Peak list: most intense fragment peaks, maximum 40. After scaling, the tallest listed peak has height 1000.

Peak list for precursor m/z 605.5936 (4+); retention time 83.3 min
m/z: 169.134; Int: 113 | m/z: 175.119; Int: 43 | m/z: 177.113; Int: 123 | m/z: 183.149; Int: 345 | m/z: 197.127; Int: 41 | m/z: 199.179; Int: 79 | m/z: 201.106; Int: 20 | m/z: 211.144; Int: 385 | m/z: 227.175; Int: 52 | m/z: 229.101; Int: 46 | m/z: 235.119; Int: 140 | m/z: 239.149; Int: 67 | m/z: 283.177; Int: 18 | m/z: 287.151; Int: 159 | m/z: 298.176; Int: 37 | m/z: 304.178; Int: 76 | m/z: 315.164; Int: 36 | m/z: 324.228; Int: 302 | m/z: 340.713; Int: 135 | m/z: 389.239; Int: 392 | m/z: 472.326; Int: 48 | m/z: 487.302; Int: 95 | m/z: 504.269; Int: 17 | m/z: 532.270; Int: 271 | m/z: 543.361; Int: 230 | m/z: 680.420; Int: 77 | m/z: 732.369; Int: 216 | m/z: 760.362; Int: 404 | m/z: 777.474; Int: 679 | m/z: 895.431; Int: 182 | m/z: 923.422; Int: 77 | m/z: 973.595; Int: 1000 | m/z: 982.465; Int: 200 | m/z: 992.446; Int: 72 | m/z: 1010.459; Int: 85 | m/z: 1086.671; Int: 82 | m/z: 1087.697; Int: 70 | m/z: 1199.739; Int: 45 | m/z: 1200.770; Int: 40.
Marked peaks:
169.134  internal PV-CO
175.119  y_1
183.149  internal PI-CO
197.127  internal PV
199.179  internal IL-CO
201.106  internal PM-CO
211.144  internal PI
227.175  internal IL
229.101  internal PM
235.119  internal PH
287.151  b_2-NH3
298.176  internal SPI
304.178  b_2
315.164  b_5^2
324.228  internal PIL
340.713  y_6^2
389.239  y_7^2
472.326  y_4
487.302  y_9^2
532.270  b_4
543.361  y_5
680.420  y_6
732.369  a_6
760.362  b_6
777.474  y_7
895.431  a_7
923.422  b_7
973.595  y_9
982.465  a_8
992.446  b_8-H2O
1010.459  b_8
1086.671  y_10
Putative IDs: {"FRPMPMYSPILLPVPHALALR": 0.99}
Modified residues: none | Calculated monoisotopic mass: 2418.3432 Da | Error: +0.9 ppm | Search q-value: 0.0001 | Observed mass: 2418.345 Da

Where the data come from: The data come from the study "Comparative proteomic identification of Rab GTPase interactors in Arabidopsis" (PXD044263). Sample source (organism): Arabidopsis thaliana. Recorded for this sample: strain: Col-0; material: roots; treatment: naphthyl acetic acid; dose: 5 µM; time: 3 days after treatment (17 days growth); medium: 0.3x Murashige and Skoog, 1% sucrose, liquid; extract: anti-GFP co-immunoprecipitation of crosslinked microsomes. Peptides were produced with trypsin as the protease. MS used: Q Exactive.